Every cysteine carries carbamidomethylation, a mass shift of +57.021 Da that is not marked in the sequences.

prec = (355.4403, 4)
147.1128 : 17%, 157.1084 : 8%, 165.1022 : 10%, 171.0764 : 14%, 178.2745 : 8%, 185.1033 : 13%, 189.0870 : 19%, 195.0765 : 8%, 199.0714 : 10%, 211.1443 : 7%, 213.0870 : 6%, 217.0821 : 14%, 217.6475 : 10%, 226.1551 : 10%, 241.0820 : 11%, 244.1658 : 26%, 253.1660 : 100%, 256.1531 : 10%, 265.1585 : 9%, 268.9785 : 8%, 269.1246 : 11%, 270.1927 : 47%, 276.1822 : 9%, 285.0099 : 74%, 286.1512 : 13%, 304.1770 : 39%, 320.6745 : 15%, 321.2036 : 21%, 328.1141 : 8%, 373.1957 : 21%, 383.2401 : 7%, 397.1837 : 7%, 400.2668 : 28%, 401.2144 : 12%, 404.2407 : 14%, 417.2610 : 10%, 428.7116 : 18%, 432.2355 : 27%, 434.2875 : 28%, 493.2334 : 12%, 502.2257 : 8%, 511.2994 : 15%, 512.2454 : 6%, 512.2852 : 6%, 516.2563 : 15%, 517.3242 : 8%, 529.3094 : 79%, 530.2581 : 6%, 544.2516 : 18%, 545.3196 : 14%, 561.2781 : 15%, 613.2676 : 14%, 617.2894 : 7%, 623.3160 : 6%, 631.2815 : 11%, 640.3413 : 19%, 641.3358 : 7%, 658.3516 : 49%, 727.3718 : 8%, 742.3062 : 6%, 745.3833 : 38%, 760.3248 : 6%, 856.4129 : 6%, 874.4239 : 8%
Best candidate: IRFQESEERPK
Conf.: very high, 99%
Chemical formula: C61H99N19O20
Monoisotopic mass: 1417.7314 Da
Explained intensity: 66%
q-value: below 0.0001
Identified fragments:
147.1128	y(1)
189.0870	int. ES-CO
199.0714	int. ES-H2O
217.0821	int. ES
226.1551	y(2)-H2O
244.1658	y(2)
253.1660	b(2)-NH3
256.1531	y(4)-H2O 2+
265.1585	y(4) 2+
270.1927	b(2)
276.1822	int. RF-CO
286.1512	int. ER
304.1770	int. RF
320.6745	y(5)-H2O 2+
373.1957	y(6) 2+
383.2401	y(3)-NH3
400.2668	y(3)
417.2610	b(3)
428.7116	y(7)-H2O 2+
432.2355	int. RFQ
493.2334	y(8)-NH3 2+
502.2257	int. SEER
511.2994	y(4)-H2O
512.2454	int. EERP
512.2852	y(4)-NH3
517.3242	a(4)
529.3094	y(4)
545.3196	b(4)
561.2781	int. RFQE
640.3413	y(5)-H2O
658.3516	y(5)
727.3718	y(6)-H2O
745.3833	y(6)
856.4129	y(7)-H2O
874.4239	y(7)

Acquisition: The study's record names Homo sapiens and Mus musculus. Conditions of this sample: genotype: JMJD5 catalytically dead mutant. Cleaved with trypsin. Precursors were fragmented using HCD; instrument: Orbitrap Fusion Lumos.